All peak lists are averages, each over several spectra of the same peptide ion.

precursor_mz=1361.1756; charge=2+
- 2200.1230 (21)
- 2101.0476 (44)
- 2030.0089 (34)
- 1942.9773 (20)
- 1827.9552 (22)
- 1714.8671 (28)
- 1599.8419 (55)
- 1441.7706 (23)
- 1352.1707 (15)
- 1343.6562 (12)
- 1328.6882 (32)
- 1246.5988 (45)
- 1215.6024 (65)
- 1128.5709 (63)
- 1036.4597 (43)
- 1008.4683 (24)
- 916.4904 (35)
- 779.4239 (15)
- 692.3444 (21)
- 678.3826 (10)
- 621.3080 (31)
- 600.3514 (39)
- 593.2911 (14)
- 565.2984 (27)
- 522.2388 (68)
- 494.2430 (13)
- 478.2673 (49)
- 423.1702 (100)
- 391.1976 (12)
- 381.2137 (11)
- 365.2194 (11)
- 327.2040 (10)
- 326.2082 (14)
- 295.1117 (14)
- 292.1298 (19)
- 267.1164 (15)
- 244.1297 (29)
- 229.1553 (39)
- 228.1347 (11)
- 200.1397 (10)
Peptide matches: {"MYQVVASDLDGTLLSPDHTLSPYAK": "99%"}
Formula: C121H189N29O40S
Intensity explained: 75%
Bond coverage: 18 of 24
Protein match: Pyridoxal phosphate phosphatase YigL (yigL, P27848)
Peak annotations: 423.1702 is b3 | 522.2388 is b4 | 1215.6024 is y11 | 1128.5709 is y10 | 1599.8419 is y15 | 478.2673 is y4 | 2101.0476 is y20 | 916.4904 is y8 | 2030.0089 is y19 | 1328.6882 is y12 | 621.3080 is b5 | 1714.8671 is y16 | 565.2984 is y5 | 1441.7706 is y13 | 1827.9552 is y17 | 692.3444 is b6 | 2200.1230 is y21 | 292.1298 is internal YQ | 267.1164 is a2 | 1352.1707 is parent-H2O 2+ | 779.4239 is y7 | 295.1117 is b2 | 494.2430 is a4 | 391.1976 is internal YQV | 228.1347 is internal QV | 381.2137 is y3 | 327.2040 is internal QVV | 678.3826 is y6 | 200.1397 is y2-H2O

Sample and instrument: The sample material stems from Escherichia coli. The fragmentation method was HCD.